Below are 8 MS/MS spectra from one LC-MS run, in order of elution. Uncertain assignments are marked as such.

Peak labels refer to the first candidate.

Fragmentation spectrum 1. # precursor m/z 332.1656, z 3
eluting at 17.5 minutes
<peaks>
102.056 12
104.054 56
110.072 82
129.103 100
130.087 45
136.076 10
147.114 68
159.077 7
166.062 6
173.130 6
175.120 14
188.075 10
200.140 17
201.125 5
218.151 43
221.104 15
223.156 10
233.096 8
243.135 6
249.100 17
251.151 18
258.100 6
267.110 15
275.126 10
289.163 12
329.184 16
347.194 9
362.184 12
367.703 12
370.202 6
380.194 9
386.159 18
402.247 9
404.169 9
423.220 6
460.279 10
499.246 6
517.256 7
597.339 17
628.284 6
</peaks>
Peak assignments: {"y1": 147.114, "y2": 218.151, "y3": 347.194, "y4": 460.279, "y5": 597.339, "y6++": 367.703, "y1-H2O": 129.103, "y1-NH3": 130.087, "y2-H2O": 200.140, "y2-NH3": 201.125, "y3-H2O": 329.184, "y7-H2O++": 423.220, "a2": 233.096, "HL-CO internal": 223.156, "LE internal": 243.135, "EH-H2O internal": 249.100, "HL internal": 251.151, "EH internal": 267.110, "HH internal": 275.126, "HLE-H2O internal": 362.184, "HLE internal": 380.194, "EHH-H2O internal": 386.159, "EHH internal": 404.169, "EHHL internal": 517.256, "Imm-E": 102.056, "Imm-M": 104.054, "Imm-H": 110.072}
Suggested sequence: MEHHLEAK (confidence 99%)
Elemental formula: C42H67N13O13S; Protein's organism: Candida albicans; Precursor neutral mass: 993.475 Da

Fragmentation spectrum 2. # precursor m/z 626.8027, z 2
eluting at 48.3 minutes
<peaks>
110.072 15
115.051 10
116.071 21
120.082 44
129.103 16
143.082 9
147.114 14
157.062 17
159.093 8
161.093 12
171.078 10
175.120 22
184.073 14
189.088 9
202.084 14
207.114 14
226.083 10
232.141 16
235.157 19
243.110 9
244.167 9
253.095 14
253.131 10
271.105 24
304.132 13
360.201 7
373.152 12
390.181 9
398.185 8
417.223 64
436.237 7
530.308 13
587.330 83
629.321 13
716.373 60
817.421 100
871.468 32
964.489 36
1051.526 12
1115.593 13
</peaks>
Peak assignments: {"y1": 175.120, "y2": 232.141, "y3": 360.201, "y4": 417.223, "y5": 530.308, "y6": 587.330, "y7": 716.373, "y8": 817.421, "y9": 964.489, "y10": 1051.526, "b2": 115.051, "b3": 202.084, "b3-H2O": 184.073, "b4-H2O": 271.105, "GQG internal": 243.110, "Imm-F": 120.082}
Suggested sequence: GGSSFTEGIGQGR (confidence 99%)
Elemental formula: C51H81N17O20; Protein's organism: Candida albicans; Precursor neutral mass: 1251.591 Da

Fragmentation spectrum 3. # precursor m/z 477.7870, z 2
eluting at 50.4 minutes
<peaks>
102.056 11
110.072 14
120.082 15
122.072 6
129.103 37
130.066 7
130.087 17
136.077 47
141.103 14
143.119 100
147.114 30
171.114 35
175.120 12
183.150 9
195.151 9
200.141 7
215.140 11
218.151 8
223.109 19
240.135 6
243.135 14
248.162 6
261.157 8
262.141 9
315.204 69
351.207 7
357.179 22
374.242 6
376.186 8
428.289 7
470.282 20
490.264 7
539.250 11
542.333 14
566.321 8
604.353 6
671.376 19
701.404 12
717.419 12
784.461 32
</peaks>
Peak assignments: {"y1": 147.114, "y2": 218.151, "y3": 315.204, "y4": 428.289, "y5": 542.333, "y6": 671.376, "y7": 784.461, "b2": 171.114, "y1-H2O": 129.103, "y1-NH3": 130.087, "y2-H2O": 200.141, "a2": 143.119, "LE-CO internal": 215.140, "LE internal": 243.135, "LEN internal": 357.179, "Imm-E": 102.056}
Suggested sequence: AVLENLPAK (confidence 99%)
Elemental formula: C43H75N11O13; Protein's organism: Candida albicans; Precursor neutral mass: 953.559 Da

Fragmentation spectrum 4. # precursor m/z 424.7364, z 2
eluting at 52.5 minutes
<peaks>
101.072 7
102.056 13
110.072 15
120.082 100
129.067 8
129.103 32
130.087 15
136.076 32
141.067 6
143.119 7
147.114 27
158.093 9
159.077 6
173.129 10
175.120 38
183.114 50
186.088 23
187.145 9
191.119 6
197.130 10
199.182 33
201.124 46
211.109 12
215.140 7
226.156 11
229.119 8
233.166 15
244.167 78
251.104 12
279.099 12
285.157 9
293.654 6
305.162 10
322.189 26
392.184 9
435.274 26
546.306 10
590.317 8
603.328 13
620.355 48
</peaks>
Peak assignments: {"y1": 175.120, "y2": 322.189, "y3": 435.274, "y5": 620.355, "b2": 229.119, "y1-NH3": 158.093, "y2-NH3": 305.162, "y4-NH3": 546.306, "y5-NH3": 603.328, "b2-H2O": 211.109, "a1": 102.056, "a2": 201.124, "GQ internal": 186.088, "VGQ internal": 285.157, "Imm-Q": 101.072, "Imm-F": 120.082}
Suggested sequence: EVGQIFR (confidence 95%)
Elemental formula: C38H61N11O11; Protein's organism: Candida albicans; Precursor neutral mass: 847.458 Da

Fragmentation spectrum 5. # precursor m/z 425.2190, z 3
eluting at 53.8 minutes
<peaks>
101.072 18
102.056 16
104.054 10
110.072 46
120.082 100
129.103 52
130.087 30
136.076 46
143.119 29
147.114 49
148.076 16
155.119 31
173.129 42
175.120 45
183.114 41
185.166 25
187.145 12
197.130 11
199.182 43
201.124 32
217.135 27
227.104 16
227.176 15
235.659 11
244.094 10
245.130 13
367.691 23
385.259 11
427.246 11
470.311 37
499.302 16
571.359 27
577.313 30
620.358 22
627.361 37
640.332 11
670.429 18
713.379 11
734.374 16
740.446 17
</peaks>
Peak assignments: {"y1": 147.114, "y6": 713.379, "y1-H2O": 129.103, "y1-NH3": 130.087, "Imm-Q": 101.072, "Imm-E": 102.056, "Imm-M": 104.054, "Imm-H": 110.072, "Imm-F": 120.082}
Suggested sequence: INEGFGLQHMK (confidence 60%)
Precursor neutral mass: 1272.635 Da

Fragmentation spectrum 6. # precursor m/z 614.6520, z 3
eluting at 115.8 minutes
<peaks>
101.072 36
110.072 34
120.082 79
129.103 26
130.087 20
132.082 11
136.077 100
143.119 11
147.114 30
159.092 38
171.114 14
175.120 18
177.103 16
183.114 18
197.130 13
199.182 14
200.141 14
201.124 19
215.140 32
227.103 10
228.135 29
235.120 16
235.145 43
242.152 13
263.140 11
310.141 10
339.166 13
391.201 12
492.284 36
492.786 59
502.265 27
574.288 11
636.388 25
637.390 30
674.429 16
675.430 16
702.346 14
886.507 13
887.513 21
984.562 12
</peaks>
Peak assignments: {"y1": 147.114, "y6": 574.288, "y7": 702.346, "y1-H2O": 129.103, "y1-NH3": 130.087, "Imm-Q": 101.072, "Imm-W": 159.092}
Suggested sequence: GDLWTLGGVAAVQESGGPK (confidence 60%)
Precursor neutral mass: 1840.934 Da

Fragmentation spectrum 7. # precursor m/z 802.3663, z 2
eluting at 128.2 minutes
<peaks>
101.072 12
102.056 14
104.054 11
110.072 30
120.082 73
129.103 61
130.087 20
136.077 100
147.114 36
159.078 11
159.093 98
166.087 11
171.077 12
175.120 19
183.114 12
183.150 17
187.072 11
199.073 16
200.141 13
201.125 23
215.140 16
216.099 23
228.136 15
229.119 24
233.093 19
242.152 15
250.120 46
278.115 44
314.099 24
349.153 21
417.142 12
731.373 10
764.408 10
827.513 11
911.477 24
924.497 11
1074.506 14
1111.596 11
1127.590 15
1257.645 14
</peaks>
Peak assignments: {"y1": 147.114, "y6": 731.373, "y9": 1074.506, "b3": 417.142, "y1-H2O": 129.103, "y1-NH3": 130.087, "Imm-E": 102.056, "Imm-W": 159.093}
Suggested sequence: DDWIDDLNELNNK (confidence 90%)
Elemental formula: C68H102N18O27; Protein's organism: Candida albicans; Precursor neutral mass: 1602.718 Da

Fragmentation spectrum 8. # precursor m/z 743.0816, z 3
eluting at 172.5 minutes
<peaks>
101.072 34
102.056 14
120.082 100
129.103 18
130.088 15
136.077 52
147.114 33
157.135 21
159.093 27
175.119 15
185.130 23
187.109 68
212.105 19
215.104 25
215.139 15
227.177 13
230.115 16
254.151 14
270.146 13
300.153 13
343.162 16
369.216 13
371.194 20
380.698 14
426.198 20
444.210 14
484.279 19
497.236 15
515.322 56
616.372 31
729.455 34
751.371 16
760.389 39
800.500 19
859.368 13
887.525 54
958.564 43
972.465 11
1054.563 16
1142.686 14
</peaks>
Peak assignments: {"y1": 147.114, "y5": 515.322, "y6": 616.372, "y7": 729.455, "y8": 800.500, "y9": 887.525, "y10": 958.564, "y12": 1142.686, "b2": 215.104, "b3": 343.162, "b4": 444.210, "b10": 972.465, "y1-H2O": 129.103, "y1-NH3": 130.088, "b4-H2O": 426.198, "b5-H2O": 497.236, "a2": 187.109, "AL-CO internal": 157.135, "AL internal": 185.130, "QT-H2O internal": 212.105, "IT internal": 215.139, "LL internal": 227.177, "QT internal": 230.115, "PTA internal": 270.146, "PTAV internal": 369.216, "TPTA internal": 371.194, "Imm-Q": 101.072}
Suggested sequence: DVQTAASDALLAIASAITPTAVK (confidence 99%)
Elemental formula: C97H167N25O34; Protein's organism: Candida albicans; Precursor neutral mass: 2226.223 Da

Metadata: Source species: Candida albicans. The peptides result from digestion with trypsin. MS/MS on LTQ Orbitrap Elite, fragmentation by HCD.